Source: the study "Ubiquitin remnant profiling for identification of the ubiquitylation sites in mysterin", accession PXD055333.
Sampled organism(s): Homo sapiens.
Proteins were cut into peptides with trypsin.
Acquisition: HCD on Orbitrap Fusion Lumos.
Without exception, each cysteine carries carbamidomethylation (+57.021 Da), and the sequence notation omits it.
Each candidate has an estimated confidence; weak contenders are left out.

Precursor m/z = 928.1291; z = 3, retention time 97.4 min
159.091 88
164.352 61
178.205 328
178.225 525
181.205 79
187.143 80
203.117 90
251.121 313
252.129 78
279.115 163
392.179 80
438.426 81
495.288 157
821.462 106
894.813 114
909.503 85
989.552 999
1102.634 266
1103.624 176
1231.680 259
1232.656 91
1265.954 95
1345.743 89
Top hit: FMVDTDIVGCNWLELPAGK(gg)YALR
Chance of being right: 60%
Measured neutral mass: 2781.365 Da
Assignments: y8 (989.55); a2 (251.12); y9 (1102.63); y10 (1231.68); b2 (279.12); y6 (821.46); imm. W (159.09)